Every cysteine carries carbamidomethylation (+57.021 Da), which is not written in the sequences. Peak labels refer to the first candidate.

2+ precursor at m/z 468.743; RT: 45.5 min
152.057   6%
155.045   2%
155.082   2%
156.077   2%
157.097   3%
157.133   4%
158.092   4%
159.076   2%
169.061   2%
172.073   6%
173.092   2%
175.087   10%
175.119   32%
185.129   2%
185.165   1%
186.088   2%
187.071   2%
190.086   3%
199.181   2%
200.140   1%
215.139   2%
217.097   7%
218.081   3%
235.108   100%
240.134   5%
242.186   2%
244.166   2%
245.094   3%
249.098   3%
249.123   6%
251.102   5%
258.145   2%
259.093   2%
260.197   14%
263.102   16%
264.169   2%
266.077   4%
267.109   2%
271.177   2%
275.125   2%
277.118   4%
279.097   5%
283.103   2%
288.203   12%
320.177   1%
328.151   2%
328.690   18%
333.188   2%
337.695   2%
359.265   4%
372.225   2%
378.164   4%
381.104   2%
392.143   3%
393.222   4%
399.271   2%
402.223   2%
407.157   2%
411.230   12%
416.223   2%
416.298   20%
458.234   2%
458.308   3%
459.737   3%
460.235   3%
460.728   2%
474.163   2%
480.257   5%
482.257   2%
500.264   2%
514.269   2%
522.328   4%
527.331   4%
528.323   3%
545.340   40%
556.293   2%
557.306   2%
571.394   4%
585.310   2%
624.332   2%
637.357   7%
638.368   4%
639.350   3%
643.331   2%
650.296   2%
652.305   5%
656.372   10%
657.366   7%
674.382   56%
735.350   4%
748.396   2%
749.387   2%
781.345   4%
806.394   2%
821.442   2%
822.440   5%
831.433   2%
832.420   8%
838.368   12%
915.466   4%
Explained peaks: y1 +R 175.119, y2 +I 288.203, y3 +K 416.298, y4 +E 545.340, y5 +E 674.382, y5^2 337.695, y6^2 +F 411.230, b2 +DF 263.102, b3 +E 392.143, y1-NH3 158.092, y2-NH3 271.177, y3-NH3 399.271, y4-H2O 527.331, y4-H2O^2 264.169, y5-H2O 656.372, y5-H2O^2 328.690, y6-H2O^2 402.223, b2-H2O 245.094, a2 235.108, p-H2O^2 459.737, int(EK-H2O) 240.134, int(KI) 242.186, int(FE-CO) 249.123, int(EK) 258.145, int(EE) 259.093, int(FE) 277.118, p-H2O^2+i 460.235
Proposed sequence: DFEEKIR
Chance of being right: 0.99
PTMs: none
Intensity explained: 60%
Cleavages seen: 6 of 6
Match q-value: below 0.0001
Source protein: Helix-hairpin-helix DNA-binding motif class 1 domain-containing protein (SPO2326, Q5LR06)
Measured neutral mass: 935.471 Da
Stretches of unproven order: none

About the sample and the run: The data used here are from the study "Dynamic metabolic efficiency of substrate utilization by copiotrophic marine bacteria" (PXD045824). Organisms in this study: Alteromonas macleodii and Ruegeria pomeroyi DSS-3. Conditions of this sample: strain: DSS-3; material: cells; medium: glucose + acetate. Cleavage enzyme: trypsin. Instrument for these spectra: Orbitrap Fusion.